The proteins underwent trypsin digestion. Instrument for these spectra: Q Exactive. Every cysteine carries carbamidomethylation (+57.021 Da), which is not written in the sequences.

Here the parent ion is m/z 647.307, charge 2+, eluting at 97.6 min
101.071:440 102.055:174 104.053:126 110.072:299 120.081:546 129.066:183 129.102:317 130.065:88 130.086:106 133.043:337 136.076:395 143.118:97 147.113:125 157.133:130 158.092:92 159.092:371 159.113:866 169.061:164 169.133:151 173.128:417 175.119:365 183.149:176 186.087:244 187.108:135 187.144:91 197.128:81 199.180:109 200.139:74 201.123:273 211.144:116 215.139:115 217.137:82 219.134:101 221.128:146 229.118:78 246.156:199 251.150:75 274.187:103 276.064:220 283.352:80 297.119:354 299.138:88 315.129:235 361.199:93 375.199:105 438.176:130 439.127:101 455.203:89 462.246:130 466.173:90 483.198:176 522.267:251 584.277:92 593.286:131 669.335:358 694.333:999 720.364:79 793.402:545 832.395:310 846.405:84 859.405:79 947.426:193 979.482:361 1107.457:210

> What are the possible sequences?
1) EGQWVTMTWR, probability 99%

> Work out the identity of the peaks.
- 175.119: y1+
- 361.199: y2+
- 462.246: y3+
- 593.286: y4+
- 694.333: y5+
- 793.402: y6+
- 979.482: y7+
- 315.129: b3+
- 158.092: y1-NH3+
- 169.061: b2-H2O+
- 297.119: b3-H2O+
- 483.198: b4-H2O+
- 102.055: a1+
- 101.071: imm. Q
- 104.053: imm. M
- 159.092: imm. W